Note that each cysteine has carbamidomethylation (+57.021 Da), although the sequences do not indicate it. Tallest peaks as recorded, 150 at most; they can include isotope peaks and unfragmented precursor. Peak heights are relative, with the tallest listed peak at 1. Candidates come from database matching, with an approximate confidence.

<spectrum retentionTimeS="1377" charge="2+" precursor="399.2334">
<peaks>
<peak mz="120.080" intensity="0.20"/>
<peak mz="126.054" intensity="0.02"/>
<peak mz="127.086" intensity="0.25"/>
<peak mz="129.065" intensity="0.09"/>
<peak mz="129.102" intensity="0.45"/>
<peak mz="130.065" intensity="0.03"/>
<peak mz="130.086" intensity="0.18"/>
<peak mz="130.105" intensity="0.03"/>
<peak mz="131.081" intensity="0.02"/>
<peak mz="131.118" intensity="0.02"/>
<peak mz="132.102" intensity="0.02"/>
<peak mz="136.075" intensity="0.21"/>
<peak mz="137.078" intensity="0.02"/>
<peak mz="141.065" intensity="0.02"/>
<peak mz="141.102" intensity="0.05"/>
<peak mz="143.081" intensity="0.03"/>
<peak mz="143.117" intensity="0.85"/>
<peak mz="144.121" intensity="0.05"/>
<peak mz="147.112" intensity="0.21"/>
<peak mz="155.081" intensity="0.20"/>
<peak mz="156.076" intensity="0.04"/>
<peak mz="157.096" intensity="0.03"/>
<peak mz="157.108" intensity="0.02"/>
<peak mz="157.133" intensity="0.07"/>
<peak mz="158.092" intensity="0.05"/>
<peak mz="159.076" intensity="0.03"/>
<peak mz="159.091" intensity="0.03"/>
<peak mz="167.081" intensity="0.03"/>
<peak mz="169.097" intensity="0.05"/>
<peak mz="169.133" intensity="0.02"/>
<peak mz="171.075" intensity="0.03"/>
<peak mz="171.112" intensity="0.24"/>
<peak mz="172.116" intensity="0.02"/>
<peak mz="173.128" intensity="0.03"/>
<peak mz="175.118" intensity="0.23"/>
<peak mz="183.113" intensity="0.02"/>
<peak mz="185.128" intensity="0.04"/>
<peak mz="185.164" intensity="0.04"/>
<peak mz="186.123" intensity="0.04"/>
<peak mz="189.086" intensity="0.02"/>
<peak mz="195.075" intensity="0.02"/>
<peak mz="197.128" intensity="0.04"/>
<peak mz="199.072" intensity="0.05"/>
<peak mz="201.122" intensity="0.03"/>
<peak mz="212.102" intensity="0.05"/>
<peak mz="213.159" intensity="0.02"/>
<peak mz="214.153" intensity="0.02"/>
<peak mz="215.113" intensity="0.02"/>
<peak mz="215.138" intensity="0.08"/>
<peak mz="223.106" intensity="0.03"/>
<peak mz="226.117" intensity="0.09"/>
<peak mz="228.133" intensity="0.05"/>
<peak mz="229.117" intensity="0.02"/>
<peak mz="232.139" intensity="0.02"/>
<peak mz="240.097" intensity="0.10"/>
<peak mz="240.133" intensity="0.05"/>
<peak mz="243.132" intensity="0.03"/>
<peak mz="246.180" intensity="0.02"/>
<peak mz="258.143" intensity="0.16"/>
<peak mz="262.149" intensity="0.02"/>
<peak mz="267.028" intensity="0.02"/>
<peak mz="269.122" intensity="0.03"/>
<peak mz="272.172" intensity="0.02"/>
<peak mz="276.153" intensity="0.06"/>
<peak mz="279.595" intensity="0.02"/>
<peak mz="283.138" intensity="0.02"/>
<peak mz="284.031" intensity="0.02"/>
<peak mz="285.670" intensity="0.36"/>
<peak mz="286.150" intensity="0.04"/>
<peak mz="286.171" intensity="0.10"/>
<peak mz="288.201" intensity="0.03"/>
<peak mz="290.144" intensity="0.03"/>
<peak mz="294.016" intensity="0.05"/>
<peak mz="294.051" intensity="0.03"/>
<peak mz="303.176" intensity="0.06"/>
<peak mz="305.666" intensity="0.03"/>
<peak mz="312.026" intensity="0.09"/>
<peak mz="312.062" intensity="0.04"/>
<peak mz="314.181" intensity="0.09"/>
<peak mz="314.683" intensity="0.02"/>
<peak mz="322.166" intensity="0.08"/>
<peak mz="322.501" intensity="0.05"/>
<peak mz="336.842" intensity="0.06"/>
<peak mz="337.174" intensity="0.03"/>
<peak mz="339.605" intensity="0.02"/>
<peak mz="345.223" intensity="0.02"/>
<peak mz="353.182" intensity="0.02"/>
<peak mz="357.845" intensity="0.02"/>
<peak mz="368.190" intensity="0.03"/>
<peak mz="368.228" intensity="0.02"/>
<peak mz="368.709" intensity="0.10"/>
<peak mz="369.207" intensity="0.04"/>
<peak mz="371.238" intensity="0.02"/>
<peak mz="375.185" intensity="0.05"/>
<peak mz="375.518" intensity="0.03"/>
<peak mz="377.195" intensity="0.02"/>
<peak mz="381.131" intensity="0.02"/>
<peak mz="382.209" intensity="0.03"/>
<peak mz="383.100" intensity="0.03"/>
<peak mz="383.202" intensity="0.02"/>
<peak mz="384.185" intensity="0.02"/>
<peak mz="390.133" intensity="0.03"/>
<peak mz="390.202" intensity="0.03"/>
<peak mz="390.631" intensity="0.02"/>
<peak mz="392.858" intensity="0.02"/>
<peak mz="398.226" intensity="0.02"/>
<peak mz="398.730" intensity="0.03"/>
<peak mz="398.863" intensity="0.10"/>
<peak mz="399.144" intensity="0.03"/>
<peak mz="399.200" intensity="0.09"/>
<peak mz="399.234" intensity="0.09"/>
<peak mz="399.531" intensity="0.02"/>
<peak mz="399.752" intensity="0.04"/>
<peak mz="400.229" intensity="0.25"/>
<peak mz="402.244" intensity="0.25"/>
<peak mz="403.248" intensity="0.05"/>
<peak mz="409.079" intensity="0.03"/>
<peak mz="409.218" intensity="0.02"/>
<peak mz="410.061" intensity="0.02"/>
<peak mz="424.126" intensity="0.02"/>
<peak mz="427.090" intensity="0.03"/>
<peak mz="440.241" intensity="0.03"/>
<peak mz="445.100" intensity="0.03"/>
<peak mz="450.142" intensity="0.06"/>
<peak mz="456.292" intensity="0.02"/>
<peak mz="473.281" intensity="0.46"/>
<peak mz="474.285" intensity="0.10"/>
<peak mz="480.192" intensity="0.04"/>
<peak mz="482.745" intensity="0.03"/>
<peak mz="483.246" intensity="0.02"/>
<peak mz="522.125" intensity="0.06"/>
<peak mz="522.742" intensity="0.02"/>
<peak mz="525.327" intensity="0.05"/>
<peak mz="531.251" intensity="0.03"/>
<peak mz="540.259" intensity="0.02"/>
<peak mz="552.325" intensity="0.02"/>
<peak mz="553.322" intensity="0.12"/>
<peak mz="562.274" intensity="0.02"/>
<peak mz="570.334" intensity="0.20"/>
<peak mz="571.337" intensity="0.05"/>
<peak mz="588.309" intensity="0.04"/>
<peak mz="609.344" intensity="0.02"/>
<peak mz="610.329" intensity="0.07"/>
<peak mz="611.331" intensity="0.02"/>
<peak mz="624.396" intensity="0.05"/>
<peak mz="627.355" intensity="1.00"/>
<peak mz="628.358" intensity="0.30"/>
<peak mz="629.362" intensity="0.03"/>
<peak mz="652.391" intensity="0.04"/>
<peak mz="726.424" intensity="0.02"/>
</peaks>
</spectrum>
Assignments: {"175.118": "y1 +R", "232.139": "y2 +G", "345.223": "y3 +L", "473.281": "y5 +GA", "570.334": "y6 +P", "285.670": "y6²⁺", "228.133": "b2 +QV", "382.209": "b4 +PG", "157.108": "y1-H2O", "158.092": "y1-NH3", "215.113": "y2-NH3", "399.234": "precursor²⁺", "286.171": "y6²⁺ isotope", "474.285": "y5 isotope", "571.337": "y6 isotope"}
Leading candidate: QVPGALGR
P(correct): 0.65
Precursor neutral mass: 796.452 Da

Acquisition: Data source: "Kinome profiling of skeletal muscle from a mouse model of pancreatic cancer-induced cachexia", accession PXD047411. The sample originates from Mus musculus. Protein digestion was performed with trypsin. Instrument: Q Exactive HF (fragmentation by HCD).